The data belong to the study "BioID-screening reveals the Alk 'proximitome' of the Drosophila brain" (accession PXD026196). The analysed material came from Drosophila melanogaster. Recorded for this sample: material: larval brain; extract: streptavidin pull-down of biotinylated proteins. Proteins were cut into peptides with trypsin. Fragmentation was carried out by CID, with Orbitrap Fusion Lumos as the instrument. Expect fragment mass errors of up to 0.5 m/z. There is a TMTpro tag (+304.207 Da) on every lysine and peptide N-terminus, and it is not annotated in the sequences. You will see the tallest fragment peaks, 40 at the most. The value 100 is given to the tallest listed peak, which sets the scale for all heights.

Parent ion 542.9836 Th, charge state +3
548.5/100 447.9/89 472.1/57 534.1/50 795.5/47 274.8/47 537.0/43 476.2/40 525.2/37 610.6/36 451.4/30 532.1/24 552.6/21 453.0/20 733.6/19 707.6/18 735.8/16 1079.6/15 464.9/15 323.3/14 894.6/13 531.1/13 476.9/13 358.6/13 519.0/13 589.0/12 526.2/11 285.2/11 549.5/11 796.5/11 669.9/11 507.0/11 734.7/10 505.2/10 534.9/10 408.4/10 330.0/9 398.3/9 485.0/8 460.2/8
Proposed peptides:
#1 VDFEVGQPK | 99%
Modified residues: only the fixed ones; Calculated monoisotopic mass: 1625.9274 Da; Matched intensity: 52%; Source protein: GM14617p (Mccc1, Q9V9T5); Position in protein: 602-610; Precursor neutral mass: 1625.929 Da; Residues the ladder does not order: V1-E4
Assignments:
y1	451.4
y2	548.5
y2²⁺	274.8
y4	733.6
b4	795.5
b4²⁺	398.3
b5	894.6
b5²⁺	447.9
b6²⁺	476.2
b7	1079.6
b8²⁺	589.0
precursor-H2O³⁺	537.0
y2 M+1	549.5
y4 M+1	734.7
b4 M+1	796.5